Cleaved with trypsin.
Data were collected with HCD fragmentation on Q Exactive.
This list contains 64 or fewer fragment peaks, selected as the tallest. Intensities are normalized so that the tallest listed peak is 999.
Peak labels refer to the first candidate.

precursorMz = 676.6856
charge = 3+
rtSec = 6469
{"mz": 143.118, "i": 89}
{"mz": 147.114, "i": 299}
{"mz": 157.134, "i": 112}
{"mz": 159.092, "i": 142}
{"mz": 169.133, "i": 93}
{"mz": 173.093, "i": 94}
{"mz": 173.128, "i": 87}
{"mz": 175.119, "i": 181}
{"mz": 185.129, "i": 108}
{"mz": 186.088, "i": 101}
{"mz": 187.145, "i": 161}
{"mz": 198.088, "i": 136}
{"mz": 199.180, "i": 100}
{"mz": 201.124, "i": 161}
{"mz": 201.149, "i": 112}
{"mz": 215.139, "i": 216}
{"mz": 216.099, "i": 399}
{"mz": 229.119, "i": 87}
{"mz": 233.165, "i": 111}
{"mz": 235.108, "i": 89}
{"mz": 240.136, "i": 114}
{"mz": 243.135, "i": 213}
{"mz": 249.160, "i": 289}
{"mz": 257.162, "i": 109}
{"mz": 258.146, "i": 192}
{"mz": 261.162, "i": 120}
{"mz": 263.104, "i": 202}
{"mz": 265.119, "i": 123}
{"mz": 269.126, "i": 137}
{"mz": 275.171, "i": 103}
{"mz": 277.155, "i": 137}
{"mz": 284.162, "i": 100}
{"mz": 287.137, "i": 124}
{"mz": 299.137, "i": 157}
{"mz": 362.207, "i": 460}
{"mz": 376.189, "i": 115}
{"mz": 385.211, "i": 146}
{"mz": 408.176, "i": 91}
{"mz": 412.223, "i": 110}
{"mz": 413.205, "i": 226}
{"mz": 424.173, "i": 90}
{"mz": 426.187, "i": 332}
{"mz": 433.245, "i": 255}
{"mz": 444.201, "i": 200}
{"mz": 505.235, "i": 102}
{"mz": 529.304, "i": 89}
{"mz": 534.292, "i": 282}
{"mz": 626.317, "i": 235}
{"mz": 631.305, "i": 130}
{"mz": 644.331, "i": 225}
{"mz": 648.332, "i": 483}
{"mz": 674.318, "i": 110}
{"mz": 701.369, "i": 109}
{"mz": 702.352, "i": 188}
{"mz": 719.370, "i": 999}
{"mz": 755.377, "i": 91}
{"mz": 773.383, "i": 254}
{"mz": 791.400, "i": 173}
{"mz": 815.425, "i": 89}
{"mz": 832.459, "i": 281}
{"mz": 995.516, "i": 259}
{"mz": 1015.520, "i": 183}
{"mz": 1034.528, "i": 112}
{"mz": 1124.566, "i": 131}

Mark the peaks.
{"y1 +K": 147.114, "y2 +Q": 275.171, "y3 +S": 362.207, "y4 +A": 433.245, "y5 +T": 534.292, "y6 +N": 648.332, "y7 +A": 719.370, "y8 +L": 832.459, "y9 +Y": 995.516, "y10 +E": 1124.566, "b2 +QS": 216.099, "b5 +TIV": 529.304, "b6 +D": 644.331, "b7 +F": 791.400, "y2-H2O": 257.162, "y2-NH3": 258.146, "y3-NH3 2+": 173.093, "y6-NH3": 631.305, "y7-H2O": 701.369, "y7-NH3": 702.352, "y8-NH3": 815.425, "b2-H2O": 198.088, "b3-H2O": 299.137, "b4-H2O": 412.223, "b4-NH3": 413.205, "b6-H2O": 626.317, "b7-H2O": 773.383, "b9-H2O": 1015.520, "int LA-CO": 157.134, "int LA": 185.129, "int AN": 186.088, "int TI-CO": 187.145, "int TI": 215.139, "int FL-CO": 233.165, "int DF-CO": 235.108, "int LE": 243.135, "int YL-CO": 249.160, "int FL": 261.162, "int DF": 263.104, "int ANT-H2O": 269.126, "int YL": 277.155, "int ANT": 287.137, "int DFL": 376.189, "int DFLE": 505.235}

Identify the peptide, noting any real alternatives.
QSTIVDFLEYLANTASQK (99%)

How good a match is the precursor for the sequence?
Error +6.8 ppm vs. calculated m/z 676.6810.

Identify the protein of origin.
Uncharacterized protein (KSMBR1_3383, A0A2C9CJT7, Kuenenia stuttgartiensis), residues 218 to 235; the same sequence is also encoded elsewhere (other genes: 2).

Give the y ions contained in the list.
y1, y2, y3, y4, y5, y6, y7, y8, y9 and y10.

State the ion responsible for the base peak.
The peak at m/z 719.370 is y7: the last 7 residues (ANTASQK), charge 1+.